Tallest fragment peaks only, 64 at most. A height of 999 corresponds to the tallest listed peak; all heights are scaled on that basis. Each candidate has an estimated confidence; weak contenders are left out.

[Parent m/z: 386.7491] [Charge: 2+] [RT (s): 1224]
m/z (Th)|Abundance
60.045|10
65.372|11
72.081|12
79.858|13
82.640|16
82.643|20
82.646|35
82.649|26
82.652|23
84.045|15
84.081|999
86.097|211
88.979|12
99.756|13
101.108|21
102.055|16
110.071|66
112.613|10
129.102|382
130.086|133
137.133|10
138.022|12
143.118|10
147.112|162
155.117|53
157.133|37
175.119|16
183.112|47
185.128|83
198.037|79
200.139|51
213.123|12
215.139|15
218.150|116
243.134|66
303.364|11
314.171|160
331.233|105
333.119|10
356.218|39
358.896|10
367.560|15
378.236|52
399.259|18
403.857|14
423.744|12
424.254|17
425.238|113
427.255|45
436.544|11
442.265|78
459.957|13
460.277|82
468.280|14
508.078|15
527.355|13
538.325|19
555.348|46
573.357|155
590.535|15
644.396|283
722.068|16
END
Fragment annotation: y1 = 147.112, y2 = 218.150, y3 = 331.233, y4 = 460.277, y5 = 573.357, y6 = 644.396, b2 = 200.139, b4 = 442.265, b5 = 555.348, y1-H2O = 129.102, y1-NH3 = 130.086, b2-NH3 = 183.112, b4-H2O = 424.254, b4-NH3 = 425.238, b4-NH3++ = 213.123, b5-NH3 = 538.325, a1 = 101.108, a5 = 527.355, p-NH3++ = 378.236, AI-CO internal = 157.133, AI internal = 185.128, IE-CO internal = 215.139, IE internal = 243.134, AIE internal = 314.171, IEI internal = 356.218, AIEI internal = 427.255, E-H2O immonium = 84.045, K-NH3 immonium = 84.081, L/I immonium = 86.097, E immonium = 102.055
Sequences that fit: {"KAIEIAK": 0.50, "KALEIAK": 0.50}
Leucine and isoleucine cannot be told apart here.

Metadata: The specimen is from Schistosoma mansoni. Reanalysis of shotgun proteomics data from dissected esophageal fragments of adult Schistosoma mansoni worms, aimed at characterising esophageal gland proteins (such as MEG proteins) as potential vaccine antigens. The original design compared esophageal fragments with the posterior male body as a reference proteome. The digesting enzyme was trypsin. Acquisition instrument: Q Exactive HF.